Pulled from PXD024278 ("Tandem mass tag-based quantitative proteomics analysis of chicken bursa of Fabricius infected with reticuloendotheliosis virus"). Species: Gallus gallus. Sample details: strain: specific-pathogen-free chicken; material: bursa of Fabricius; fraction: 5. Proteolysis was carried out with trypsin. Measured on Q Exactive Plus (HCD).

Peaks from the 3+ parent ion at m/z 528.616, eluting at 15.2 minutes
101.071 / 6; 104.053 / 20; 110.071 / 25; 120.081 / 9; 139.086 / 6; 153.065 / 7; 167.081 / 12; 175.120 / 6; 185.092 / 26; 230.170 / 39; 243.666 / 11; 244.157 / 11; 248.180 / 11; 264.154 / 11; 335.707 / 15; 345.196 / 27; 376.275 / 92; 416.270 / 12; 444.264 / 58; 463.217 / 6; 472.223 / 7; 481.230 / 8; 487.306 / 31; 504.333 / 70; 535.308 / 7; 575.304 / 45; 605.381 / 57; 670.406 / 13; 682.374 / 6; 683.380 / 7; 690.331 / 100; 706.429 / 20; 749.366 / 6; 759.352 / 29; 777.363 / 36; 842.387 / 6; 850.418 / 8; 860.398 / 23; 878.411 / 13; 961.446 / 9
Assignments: 376.275 = y1, 504.333 = y2, 605.381 = y3, 706.429 = y4, 345.196 = b1, 444.264 = b2, 575.304 = b3, 690.331 = b4, 777.363 = b5, 878.411 = b6, 487.306 = y2-NH3, 244.157 = y2-NH3 2+, 759.352 = b5-H2O, 860.398 = b6-H2O, 961.446 = b7-H2O, 416.270 = a2, 749.366 = a5, 850.418 = a6, 101.071 = imm(Q), 104.053 = imm(M), 230.170 = tag ion
Best candidate: (tmt)-DVMDSTTTQK(tmt) [high]
Taxon: Gallus gallus | Measured neutral mass: 1582.826 Da | Residues whose order the peaks leave open: none